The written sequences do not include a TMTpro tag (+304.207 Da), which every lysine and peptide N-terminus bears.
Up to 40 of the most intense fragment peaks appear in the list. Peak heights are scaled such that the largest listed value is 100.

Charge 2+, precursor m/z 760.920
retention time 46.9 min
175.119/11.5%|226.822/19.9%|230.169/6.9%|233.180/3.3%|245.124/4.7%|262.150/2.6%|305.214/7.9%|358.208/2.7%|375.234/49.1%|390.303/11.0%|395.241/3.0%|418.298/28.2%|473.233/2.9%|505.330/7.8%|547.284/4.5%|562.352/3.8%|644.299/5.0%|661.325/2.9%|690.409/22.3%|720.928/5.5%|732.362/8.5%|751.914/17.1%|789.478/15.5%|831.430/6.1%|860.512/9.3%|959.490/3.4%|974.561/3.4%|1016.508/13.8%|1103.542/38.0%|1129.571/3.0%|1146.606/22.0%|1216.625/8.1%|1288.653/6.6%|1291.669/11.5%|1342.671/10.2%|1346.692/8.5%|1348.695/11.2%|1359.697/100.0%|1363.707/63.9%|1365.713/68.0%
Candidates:
#1 LSGQVANGDISR [99%]
Formula: C57[13C]7H110N18[15N]2O22
Theoretical neutral mass: 1519.8279 Da
Explained intensity: 48%
Organism: Bdellovibrio bacteriovorus
Stretches of unproven order: G8-D9
Ions assigned:
y1: 175.119
y2-NH3: 245.124
y2: 262.150
tag ion: 305.214
y3-NH3: 358.208
y3: 375.234
a1: 390.303
b1: 418.298
y4-NH3: 473.233
b2: 505.330
y5: 547.284
b3: 562.352
y6-NH3: 644.299
y6: 661.325
b4: 690.409
y7: 732.362
precursor-H2O²⁺: 751.914
b5: 789.478
y8: 831.430
b6: 860.512
y9: 959.490
b7: 974.561
y10: 1016.508
y11: 1103.542
b9-NH3: 1129.571
b9: 1146.606

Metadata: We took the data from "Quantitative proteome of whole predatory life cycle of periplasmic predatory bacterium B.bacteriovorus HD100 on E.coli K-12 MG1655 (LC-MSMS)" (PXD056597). organism=Bdellovibrio bacteriovorus HD100. Conditions of this sample: strain: HD100 and K-12 MG1655; material: cell pellet; genotype: wild type; medium: Ca/HEPES buffer. Peptides were produced with trypsin as the protease. The measurements were made on Orbitrap Fusion Lumos.